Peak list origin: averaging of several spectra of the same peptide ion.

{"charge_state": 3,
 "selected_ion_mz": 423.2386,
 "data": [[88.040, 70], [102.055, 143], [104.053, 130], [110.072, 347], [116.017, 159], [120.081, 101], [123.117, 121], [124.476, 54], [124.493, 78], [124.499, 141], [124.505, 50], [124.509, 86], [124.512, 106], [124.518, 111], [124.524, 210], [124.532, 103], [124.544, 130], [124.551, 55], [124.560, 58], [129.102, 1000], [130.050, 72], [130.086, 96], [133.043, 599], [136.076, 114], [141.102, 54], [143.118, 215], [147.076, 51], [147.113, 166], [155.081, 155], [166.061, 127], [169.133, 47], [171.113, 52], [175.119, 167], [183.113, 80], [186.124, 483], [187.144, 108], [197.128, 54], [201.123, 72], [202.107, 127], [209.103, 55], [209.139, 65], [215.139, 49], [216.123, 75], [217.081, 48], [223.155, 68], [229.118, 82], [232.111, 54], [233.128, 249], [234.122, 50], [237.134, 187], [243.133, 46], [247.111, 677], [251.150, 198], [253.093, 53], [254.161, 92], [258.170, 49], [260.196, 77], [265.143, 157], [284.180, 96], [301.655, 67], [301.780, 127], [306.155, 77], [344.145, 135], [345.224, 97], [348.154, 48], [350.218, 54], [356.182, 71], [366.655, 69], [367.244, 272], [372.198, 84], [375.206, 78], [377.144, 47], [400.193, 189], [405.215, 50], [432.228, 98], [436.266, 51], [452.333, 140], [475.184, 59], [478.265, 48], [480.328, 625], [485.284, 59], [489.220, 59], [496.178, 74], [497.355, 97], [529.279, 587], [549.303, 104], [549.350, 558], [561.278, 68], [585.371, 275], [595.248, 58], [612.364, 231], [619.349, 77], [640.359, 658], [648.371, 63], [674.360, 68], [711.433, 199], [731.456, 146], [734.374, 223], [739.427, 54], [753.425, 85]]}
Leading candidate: RPLLC[Carbamidomethyl]VPGKPM
Assignment confidence: very strong, 99%
Theoretical neutral mass: 1266.6941 Da
Bond coverage: 8 of 10
From protein: Protein YffB (yffB, P24178)
Annotated peaks:
mz,ion
247.111,y2
375.206,y3
432.228,y4
529.279,y5
265.143,y5++
254.161,b2
367.244,b3
480.328,b4
640.359,b5
739.427,b6
237.134,b2-NH3
350.218,b3-NH3
175.119,b3-H2O++
452.333,a4
612.364,a5
711.433,a6
104.053,Imm-M
133.043,Imm-C(cam)

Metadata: This one is from Escherichia coli. The technique used to fragment the peptides was HCD.